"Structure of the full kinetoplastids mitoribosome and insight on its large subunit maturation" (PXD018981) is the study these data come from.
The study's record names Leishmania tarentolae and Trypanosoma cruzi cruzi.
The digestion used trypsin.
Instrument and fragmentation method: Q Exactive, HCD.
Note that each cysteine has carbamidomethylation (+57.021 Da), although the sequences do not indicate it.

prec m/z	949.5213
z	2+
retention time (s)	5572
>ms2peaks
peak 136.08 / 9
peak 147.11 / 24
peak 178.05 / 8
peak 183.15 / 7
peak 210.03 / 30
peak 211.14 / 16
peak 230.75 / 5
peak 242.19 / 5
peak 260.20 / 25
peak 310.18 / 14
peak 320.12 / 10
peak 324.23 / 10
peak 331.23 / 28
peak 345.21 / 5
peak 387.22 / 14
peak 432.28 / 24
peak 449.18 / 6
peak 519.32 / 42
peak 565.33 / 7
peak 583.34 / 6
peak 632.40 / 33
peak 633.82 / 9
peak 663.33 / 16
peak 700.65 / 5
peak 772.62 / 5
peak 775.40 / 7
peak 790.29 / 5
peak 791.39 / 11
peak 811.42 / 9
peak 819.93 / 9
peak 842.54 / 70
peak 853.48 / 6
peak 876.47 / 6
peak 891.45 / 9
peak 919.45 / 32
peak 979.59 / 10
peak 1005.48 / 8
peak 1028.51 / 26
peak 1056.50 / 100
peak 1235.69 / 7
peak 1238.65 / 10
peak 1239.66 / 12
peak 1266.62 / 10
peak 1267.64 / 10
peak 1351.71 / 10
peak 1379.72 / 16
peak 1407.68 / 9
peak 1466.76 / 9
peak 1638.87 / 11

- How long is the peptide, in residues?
  Number of residues: 16.

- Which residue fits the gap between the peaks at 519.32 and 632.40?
  Gap of 113.08 observed, consistent with residue mass 113.08 for leucine or isoleucine (L/I).

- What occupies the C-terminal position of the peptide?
  K, lysine.

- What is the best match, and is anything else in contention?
  VMRFEQQHPLLSTALK (0.99)

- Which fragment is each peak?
  b(8) (1056.50); y(8) (842.54); y(5) (519.32); y(6) (632.40); b(7) (919.45); y(3) (331.23); a(8) (1028.51); y(2) (260.20); y(4) (432.28); y(1) (147.11); int PL (211.14); b(11) (1379.72); b(5) (663.33); b(3) (387.22); a(10) iso1 (1239.66); b(6) (791.39); b(14) (1638.87); y(9) (979.59); b(10) (1266.62); a(10) (1238.65); int PLL (324.23); b(14)++ (819.93); b(14)-NH3++ (811.42); b(10)++ (633.82); a(7) (891.45); b(12) (1466.76); b(13)-H2O++ (775.40); int PL-CO (183.15); y(11) (1235.69); b(15)++ (876.47); int PLLSTA (583.34); y(2)-H2O (242.19)

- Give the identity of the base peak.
  Assignment for m/z 1056.50: b(8), i.e. the first 8 residues (VMRFEQQH), charge 1+.

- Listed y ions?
  y1, y2, y3, y4, y5, y6, y8, y9 and y11.

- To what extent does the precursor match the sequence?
  Using the theoretical m/z of 949.5195, one obtains an error of +1.9 ppm.